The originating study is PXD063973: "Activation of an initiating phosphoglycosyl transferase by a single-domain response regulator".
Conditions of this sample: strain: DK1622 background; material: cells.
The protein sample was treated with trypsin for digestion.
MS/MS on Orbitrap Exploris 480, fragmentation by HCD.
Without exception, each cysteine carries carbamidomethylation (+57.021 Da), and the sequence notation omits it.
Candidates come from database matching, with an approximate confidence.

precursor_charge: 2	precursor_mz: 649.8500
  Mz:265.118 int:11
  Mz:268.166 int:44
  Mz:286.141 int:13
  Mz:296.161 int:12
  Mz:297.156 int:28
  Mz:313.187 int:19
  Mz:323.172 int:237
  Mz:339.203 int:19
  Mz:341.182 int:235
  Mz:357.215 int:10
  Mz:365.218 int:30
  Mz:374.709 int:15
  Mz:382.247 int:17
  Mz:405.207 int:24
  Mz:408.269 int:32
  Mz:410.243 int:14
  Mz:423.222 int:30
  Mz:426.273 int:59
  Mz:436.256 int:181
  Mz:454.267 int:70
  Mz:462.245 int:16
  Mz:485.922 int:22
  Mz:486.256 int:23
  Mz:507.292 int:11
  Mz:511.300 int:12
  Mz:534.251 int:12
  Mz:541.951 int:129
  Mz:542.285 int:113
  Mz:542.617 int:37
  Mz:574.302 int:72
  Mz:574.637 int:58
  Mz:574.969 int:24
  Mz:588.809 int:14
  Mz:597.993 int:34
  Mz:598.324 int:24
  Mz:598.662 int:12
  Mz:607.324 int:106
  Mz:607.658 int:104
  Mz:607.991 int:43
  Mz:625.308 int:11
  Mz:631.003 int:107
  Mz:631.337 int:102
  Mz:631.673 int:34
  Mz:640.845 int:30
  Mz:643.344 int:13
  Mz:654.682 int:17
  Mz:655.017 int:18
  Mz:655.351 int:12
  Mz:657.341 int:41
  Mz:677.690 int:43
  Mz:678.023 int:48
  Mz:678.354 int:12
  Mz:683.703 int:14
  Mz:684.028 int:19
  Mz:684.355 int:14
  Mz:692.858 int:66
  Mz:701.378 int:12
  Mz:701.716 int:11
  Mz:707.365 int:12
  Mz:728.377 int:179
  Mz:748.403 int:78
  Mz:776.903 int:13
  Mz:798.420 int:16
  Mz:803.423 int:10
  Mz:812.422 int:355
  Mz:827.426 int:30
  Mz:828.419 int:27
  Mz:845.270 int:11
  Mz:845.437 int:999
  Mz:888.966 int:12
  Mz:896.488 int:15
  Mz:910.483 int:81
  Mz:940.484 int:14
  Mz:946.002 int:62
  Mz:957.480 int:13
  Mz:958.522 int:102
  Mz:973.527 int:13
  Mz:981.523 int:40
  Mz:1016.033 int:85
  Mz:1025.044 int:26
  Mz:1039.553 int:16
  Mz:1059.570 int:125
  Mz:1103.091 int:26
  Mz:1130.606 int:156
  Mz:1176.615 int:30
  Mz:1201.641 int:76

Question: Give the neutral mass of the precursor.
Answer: Subtract 1.00728 from the m/z and multiply the result by 2: 1297.685 Da.

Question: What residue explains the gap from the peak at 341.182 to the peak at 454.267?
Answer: Subtraction gives 113.085, which matches the residue mass of leucine or isoleucine (L/I) (113.084).

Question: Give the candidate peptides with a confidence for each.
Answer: PAATIPTIETER
Est. probability: 99%

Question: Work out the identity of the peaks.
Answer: {"y3": 405.207, "y4": 534.251, "y7": 845.437, "y7++": 423.222, "y8": 958.522, "y9": 1059.570, "y10": 1130.606, "y11": 1201.641, "b4": 341.182, "b5": 454.267, "y7-H2O": 827.426, "b4-H2O": 323.172, "b5-H2O": 436.256, "a4": 313.187, "a5": 426.273, "p-H2O++": 640.845, "int(AATI)": 357.215, "int(PTIET)": 542.285}

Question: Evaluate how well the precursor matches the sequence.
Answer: The error is -1.8 ppm relative to the theoretical m/z of 649.8512.

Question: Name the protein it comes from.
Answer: Acetyltransferase, GNAT family (MXAN_5306, Q1D1L6), residues 2 to 13.

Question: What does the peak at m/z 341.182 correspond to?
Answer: Ion b4 is the peak at m/z 341.182: the first 4 residues (PAAT), charge 1+.